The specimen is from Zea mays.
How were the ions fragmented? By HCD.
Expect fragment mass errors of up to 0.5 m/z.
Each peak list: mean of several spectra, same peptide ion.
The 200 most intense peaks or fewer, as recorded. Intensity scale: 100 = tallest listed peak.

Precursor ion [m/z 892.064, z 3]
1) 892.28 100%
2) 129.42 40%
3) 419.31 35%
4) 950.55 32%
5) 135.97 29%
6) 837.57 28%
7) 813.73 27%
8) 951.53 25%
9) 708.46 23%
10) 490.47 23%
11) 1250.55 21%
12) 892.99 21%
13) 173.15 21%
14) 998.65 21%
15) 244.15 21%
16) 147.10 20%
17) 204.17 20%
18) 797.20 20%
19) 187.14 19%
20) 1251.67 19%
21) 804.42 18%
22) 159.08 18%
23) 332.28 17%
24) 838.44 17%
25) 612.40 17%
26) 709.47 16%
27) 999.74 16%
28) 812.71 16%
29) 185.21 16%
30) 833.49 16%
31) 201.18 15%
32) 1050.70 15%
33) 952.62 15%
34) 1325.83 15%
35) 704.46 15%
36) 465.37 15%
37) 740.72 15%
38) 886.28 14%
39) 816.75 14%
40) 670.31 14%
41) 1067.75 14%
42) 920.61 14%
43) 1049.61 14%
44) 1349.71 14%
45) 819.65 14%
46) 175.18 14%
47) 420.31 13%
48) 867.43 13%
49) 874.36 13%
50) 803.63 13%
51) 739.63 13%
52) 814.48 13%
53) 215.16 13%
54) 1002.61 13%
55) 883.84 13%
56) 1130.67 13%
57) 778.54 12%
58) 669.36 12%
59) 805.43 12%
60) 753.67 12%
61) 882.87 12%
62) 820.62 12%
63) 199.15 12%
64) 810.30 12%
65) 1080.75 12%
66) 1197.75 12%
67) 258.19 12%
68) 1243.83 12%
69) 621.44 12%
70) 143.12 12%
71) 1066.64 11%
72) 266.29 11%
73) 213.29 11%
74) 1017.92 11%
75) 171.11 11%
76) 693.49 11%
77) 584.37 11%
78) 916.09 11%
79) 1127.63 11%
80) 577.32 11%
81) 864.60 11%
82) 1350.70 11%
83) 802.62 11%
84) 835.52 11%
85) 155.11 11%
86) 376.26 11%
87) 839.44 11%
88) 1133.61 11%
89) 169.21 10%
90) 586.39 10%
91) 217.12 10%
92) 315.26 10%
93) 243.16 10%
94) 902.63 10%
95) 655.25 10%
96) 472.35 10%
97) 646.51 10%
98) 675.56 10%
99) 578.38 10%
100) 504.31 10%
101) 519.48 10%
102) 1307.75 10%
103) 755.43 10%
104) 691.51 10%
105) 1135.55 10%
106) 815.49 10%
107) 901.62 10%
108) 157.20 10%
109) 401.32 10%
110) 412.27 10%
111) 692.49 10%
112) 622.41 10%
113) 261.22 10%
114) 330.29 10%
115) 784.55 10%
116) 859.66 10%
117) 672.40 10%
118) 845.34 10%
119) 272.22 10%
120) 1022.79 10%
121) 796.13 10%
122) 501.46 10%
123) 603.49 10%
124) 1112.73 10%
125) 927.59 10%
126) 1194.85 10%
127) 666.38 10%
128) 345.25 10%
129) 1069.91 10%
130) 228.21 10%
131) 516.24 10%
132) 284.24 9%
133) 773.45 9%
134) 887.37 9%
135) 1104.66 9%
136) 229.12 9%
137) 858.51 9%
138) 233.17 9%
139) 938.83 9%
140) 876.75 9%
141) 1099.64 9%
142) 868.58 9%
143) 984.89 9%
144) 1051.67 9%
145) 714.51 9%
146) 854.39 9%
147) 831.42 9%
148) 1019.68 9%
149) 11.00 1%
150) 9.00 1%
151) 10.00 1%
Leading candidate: HQQAFGYSSEDVQ(deam)M(ox)VIESMASQGK
Probability correct: 0.65
Alternatives: HQQ(deam)AFGYSSEDVQM(ox)VIESMASQGK (0.25); HQ(deam)QAFGYSSEDVQM(ox)VIESMASQGK (0.05)
Localization is not certain.
Peak identities, assuming the first: 147.10 = y(1); 204.17 = y(2); 332.28 = y(3); 419.31 = y(4); 490.47 = y(5); 621.44 = y(6); 708.46 = y(7); 837.57 = y(8); 950.55 = y(9); 1049.61 = y(10); 1325.83 = y(12); 266.29 = b(2); 465.37 = b(4); 233.17 = b(4)^2+; 612.40 = b(5); 669.36 = b(6); 1135.55 = b(10); 1250.55 = b(11); 1349.71 = b(12); 675.56 = b(12)^2+; 813.73 = b(14)^2+; 315.26 = y(3)-17; 401.32 = y(4)-18; 472.35 = y(5)-18; 376.26 = b(3)-18; 666.38 = b(12)-18^2+; 584.37 = a(5); 886.28 = precursor-18^3+; 420.31 = y(4) M+1; 838.44 = y(8) M+1; 951.53 = y(9) M+1; 1251.67 = b(11) M+1; 1350.70 = b(12) M+1